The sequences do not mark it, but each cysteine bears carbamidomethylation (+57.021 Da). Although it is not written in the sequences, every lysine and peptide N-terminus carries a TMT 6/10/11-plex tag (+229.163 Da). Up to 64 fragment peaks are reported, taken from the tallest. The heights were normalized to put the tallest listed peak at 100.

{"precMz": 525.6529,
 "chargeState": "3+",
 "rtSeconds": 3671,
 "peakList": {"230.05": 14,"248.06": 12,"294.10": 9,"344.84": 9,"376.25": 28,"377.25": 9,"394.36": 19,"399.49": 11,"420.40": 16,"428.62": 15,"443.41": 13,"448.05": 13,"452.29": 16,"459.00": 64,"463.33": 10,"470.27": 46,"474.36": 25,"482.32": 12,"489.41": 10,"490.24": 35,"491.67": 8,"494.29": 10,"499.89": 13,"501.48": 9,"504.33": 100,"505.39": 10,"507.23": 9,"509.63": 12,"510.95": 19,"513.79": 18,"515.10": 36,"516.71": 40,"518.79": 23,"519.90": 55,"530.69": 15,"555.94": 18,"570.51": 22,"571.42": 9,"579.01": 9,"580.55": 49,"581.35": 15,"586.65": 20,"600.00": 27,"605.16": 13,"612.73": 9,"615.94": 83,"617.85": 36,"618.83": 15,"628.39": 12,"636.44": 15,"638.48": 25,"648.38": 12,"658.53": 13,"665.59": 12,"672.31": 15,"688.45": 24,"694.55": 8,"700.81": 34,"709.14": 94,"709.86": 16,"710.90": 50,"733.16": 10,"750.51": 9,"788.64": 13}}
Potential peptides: {"KAECLVALGR": "99%"}
Chemical formula: C63[13C]8H125N17[15N]2O18S | Matched intensity: 26% | Neutral mass: 1573.937 Da | Stretches of unproven order: K1-A2, E3-C4, L8-G9
Fragment ions:
459.00 → y8²⁺
474.36 → b4²⁺
515.10 → y5
519.90 → precursor-H2O³⁺
580.55 → b6²⁺
615.94 → b7²⁺
628.39 → y6
658.53 → b2
700.81 → b9²⁺

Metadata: The material is from Homo sapiens. Digested with trypsin. Fragmentation: CID; instrument: Orbitrap Fusion Lumos. The fragment scans are low resolution (about ±0.5 m/z).